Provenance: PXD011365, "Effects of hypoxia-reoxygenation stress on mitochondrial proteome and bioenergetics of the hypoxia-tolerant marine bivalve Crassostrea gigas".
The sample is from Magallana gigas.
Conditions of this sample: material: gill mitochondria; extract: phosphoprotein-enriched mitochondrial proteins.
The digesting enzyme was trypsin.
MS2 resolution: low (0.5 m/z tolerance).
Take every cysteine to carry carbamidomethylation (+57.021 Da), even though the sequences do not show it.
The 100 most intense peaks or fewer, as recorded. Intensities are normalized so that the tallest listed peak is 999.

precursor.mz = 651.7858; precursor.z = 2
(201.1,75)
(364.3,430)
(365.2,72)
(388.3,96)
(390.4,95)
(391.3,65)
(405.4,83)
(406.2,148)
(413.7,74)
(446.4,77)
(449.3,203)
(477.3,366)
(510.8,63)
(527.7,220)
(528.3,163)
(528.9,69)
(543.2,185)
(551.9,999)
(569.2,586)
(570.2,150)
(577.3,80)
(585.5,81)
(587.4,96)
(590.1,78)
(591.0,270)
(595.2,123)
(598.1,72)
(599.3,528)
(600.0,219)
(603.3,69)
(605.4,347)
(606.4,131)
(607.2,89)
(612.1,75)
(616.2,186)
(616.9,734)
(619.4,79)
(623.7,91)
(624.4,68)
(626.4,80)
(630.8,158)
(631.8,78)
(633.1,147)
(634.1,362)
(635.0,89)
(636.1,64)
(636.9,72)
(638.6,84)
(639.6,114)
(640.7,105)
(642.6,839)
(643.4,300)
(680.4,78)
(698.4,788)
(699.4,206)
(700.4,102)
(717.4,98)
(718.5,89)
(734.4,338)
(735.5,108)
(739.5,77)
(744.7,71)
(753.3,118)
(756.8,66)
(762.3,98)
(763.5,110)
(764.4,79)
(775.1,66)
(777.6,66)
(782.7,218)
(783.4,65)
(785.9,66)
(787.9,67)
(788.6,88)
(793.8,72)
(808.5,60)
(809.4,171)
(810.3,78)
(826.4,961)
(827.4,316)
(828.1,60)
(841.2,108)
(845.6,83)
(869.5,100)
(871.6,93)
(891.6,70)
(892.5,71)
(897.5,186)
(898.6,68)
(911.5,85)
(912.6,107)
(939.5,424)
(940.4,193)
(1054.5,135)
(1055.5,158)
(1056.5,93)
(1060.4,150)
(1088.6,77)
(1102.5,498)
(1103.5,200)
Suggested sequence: AEYLQEYYHS 99%
Modified residues: none
Precursor error: +0.5 ppm
Explained intensity: 55%
Bonds covered: 8 of 9
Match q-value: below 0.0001
Protein match: Large ribosomal subunit protein uL15m (A0A8W8NXE1)
Stretches of unproven order: A1-E2
Peak labels: b2 = 201.1 | b3 = 364.3 | b3 M+1 = 365.2 | y3 = 406.2 | y6 2+ = 413.7 | a4 = 449.3 | b4 = 477.3 | y8 2+ = 551.9 | y4 = 569.2 | y4 M+1 = 570.2 | a5 = 577.3 | b9 2+ = 599.3 | b5 = 605.4 | b5 M+1 = 606.4 | precursor-H2O 2+ = 642.6 | y5-H2O = 680.4 | y5 = 698.4 | y5 M+1 = 699.4 | b6-NH3 = 717.4 | b6 = 734.4 | b6 M+1 = 735.5 | y6 = 826.4 | y6 M+1 = 827.4 | a7 = 869.5 | b7 = 897.5 | b7 M+1 = 898.6 | y7 = 939.5 | y7 M+1 = 940.4 | b8 = 1060.4 | y8 = 1102.5 | y8 M+1 = 1103.5